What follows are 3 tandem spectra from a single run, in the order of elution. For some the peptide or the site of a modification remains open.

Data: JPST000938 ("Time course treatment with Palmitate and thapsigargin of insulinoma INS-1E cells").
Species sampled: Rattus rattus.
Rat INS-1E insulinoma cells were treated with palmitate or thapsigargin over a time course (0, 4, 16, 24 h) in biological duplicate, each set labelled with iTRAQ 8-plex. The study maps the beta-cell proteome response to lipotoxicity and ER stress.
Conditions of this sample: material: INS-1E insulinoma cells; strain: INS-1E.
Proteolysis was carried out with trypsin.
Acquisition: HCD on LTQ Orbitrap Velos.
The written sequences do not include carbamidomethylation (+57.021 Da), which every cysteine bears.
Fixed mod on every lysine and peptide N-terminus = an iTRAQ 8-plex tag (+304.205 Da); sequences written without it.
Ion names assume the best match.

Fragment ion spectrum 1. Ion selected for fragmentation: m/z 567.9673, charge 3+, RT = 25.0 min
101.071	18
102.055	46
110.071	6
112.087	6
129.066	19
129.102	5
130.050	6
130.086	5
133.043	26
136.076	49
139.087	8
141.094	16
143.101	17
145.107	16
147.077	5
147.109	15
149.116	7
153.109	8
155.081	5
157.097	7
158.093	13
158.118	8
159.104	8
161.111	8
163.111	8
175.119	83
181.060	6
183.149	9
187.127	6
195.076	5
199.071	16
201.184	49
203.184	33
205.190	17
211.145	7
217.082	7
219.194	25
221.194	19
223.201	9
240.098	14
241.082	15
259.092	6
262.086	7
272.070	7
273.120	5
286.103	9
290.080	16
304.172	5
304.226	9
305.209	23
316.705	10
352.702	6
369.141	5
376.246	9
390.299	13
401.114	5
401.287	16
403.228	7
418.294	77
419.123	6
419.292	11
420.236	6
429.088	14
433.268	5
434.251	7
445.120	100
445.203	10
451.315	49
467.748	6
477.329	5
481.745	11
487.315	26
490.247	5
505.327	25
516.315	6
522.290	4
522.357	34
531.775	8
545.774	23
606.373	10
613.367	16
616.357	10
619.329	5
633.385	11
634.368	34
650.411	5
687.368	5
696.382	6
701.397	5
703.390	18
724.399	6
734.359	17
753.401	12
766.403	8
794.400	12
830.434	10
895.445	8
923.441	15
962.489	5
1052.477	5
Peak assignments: none
Call: unidentified
A peptide near this m/z would explain some peaks: LSECEEQAK/3 at m/z 567.97, with 451.315 y1 | 505.327 b2 | 522.357 y2 | 634.368 b3 | 650.411 y3 | 794.400 b4 | 923.441 b5 | 1052.477 b6

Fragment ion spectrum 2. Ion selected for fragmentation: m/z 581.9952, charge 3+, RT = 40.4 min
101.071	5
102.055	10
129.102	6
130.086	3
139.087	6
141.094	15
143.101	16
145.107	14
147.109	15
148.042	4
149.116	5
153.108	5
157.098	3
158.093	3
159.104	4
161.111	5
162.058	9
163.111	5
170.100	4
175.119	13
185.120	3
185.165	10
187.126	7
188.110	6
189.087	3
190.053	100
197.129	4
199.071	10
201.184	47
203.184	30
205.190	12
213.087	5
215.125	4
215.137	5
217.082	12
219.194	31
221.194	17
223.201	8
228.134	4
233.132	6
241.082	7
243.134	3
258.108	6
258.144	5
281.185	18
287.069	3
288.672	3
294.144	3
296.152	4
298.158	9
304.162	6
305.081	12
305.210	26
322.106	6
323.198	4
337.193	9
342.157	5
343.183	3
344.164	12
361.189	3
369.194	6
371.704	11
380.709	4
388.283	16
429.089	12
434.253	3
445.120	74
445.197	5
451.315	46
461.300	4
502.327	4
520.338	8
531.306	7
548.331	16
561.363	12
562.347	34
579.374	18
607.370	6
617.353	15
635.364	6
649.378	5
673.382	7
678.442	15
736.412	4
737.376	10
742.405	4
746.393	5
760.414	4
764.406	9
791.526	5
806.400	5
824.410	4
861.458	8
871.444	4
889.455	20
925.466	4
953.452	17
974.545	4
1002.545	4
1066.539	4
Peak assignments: none
Call: no peptide assigned

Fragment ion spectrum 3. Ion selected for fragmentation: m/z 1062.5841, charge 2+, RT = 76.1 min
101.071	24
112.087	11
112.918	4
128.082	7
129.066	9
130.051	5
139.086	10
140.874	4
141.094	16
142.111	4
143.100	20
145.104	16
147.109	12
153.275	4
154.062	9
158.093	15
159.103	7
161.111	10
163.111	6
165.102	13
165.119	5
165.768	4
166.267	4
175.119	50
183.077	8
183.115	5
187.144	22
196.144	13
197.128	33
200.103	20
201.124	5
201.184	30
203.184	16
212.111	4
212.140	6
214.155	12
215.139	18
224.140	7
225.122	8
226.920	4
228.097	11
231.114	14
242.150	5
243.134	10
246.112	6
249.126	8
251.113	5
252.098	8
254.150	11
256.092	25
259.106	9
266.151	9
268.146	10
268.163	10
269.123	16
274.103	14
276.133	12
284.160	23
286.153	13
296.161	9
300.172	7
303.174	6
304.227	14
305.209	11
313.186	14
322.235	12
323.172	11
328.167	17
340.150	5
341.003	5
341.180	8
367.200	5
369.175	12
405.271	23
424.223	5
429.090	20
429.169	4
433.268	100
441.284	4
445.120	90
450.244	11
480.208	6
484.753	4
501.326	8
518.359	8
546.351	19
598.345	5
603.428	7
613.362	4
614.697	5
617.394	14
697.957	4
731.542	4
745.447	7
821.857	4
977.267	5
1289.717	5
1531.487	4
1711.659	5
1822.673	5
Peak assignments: none
Call: no peptide assigned